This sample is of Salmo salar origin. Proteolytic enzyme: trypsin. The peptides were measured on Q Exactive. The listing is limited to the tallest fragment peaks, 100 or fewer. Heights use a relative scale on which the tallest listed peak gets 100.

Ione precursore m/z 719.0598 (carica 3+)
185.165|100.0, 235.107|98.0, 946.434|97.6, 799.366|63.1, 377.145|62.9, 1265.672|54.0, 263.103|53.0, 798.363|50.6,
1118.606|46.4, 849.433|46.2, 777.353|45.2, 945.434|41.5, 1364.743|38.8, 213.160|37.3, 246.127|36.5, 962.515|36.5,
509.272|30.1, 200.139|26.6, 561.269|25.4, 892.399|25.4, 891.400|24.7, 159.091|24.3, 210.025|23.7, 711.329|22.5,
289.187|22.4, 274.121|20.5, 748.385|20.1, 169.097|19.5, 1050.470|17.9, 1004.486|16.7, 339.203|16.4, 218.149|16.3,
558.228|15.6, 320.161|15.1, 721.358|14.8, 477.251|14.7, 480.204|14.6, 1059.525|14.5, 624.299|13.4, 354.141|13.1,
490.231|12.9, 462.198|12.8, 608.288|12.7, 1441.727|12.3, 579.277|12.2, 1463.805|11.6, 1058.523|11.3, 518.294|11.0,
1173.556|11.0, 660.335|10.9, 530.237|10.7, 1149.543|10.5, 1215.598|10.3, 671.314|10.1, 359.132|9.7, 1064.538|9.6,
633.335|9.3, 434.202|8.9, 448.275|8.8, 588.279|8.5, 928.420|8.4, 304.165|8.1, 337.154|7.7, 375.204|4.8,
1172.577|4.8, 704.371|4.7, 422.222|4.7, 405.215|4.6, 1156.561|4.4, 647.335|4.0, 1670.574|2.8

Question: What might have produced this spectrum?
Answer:
- IVTGTGYVVFGVITTENEKK: 99%

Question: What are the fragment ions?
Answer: a2 at 185.165, b2 at 213.160, internal VFG at 304.165, internal GYV at 320.161, y4 at 518.294, y11^2 at 633.335, y5 at 647.335, y6 at 748.385, y7 at 849.433, y8 at 962.515, y10 at 1118.606, y11 at 1265.672, y12 at 1364.743, y13 at 1463.805
Another precursor seems to contribute: DFNLFSSDGYAAK, charge 2, m/z 717.83; its peaks: y2 at 218.149, b2 at 263.103, y3 at 289.187, b3 at 377.145, b4 at 490.231, y5 at 509.272, y6 at 624.299, y7 at 711.329, y8 at 798.363, y9 at 945.434